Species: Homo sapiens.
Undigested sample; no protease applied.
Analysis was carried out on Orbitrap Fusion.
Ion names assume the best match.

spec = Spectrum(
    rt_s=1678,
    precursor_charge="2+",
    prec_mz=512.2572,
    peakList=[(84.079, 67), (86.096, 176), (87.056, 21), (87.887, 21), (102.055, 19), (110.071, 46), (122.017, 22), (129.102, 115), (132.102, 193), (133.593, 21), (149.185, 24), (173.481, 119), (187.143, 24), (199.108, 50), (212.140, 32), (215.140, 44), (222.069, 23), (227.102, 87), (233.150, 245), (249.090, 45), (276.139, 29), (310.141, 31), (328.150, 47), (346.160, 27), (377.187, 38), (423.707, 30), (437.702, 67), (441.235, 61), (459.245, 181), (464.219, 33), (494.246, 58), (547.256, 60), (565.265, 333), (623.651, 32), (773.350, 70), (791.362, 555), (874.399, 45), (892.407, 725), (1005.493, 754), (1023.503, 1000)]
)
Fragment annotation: 86.096 imm L/I, 102.055 imm E, 132.102 y1, 199.108 internal-TP, 212.140 b2-CH4SO, 215.140 y2-H2O, 227.102 internal-PE, 233.150 y2, 249.090 internal-M[+15.9949]T, 276.139 b2, 310.141 internal-TPE-H2O, 328.150 internal-TPE, 377.187 b3, 437.702 b8-H2O 2+, 441.235 y4-H2O, 459.245 y4, 464.219 b4, 547.256 b5-H2O, 565.265 b5, 773.350 b7-H2O, 791.362 b7, 874.399 b8-H2O, 892.407 b8, 1023.503 prec
Peptide: KM[+15.9949]TSTPETL (0.99)
Modifications: oxidation on M2
Elemental formula: C42H74N10O17S
Calculated mass: 1022.4954 Da
Precursor mass error: +4.3 ppm
Matched intensity: 75%
Taxon: Homo sapiens
Precursor neutral mass: 1022.500 Da